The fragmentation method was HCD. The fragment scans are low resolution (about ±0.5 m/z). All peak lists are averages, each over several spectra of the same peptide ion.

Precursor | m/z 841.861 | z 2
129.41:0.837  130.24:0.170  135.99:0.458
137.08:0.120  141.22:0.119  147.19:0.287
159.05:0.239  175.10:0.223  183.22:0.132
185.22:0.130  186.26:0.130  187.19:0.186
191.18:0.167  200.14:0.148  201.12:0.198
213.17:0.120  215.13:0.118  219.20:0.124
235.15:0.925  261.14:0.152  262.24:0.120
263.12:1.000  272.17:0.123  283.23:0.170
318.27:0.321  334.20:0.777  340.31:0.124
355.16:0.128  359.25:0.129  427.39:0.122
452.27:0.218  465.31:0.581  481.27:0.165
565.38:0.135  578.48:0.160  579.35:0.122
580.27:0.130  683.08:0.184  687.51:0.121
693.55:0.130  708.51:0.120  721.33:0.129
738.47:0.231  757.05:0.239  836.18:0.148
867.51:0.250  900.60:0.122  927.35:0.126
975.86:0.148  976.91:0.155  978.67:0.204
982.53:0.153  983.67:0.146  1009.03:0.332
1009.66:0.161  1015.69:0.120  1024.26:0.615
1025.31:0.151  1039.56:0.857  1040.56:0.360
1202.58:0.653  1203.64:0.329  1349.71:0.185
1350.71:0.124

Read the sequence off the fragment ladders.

The precursor m/z of 841.861 at charge 2+ translates to a neutral mass of 1681.707 Da.

The y series is read from the C-terminus and starts from water plus a proton (19.018):
y1 147.19: +128.17 = K/Q
y? 261.14: +113.95 = perhaps N, or G + G
y? 318.27: +57.13 = G
y? 465.31: +147.04 = F
y? 578.48: +113.17 = L/I
y? 738.47: +159.99 = maybe C + G; order not shown
y? 867.51: +129.04 = E
y? 982.53: +115.02 = D
y? 1039.56: +57.03 = G
y? 1202.58: +163.02 = Y
y? 1349.71: +147.13 = F
Subtract the last y ion from the whole peptide (MH+): 333.00 = maybe F + W, or M(+15.99) + W; order not shown

b ions in order from the N-terminus, measured from a proton (1.007):
b2 263.12: +262.11 = maybe D + F, or D + M(+15.99), or M + M, or V + Y; order not shown
b3 334.20: +71.08 = A
b4 481.27: +147.07 = F

Together the steps give <262.11>AFYGDE<159.99>LFG<113.95>(K/Q), with each open stretch written as its mass. Mass does not tell L from I, so L stands for either.

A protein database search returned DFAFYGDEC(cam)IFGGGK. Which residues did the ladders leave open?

262.11: DF, 262.095 by calculation
159.99: C(cam), 160.031 by calculation
113.95: GG, 114.043 by calculation
Calculated mass 1681.708 Da; observed 1681.707 Da.

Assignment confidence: 0.99
Peak assignments: y1 147.19; y3 261.14; y4 318.27; y5 465.31; y6 578.48; y7 738.47; y8 867.51; y9 982.53; y10 1039.56; y11 1202.58; y12 1349.71; b2 263.12; b3 334.20; b4 481.27; y2-H2O 186.26; y2-NH3 187.19; b8-H2O 927.35; a2 235.15; imm. Y 135.99; y10 isotope 1040.56; y11 isotope 1203.64; y12 isotope 1350.71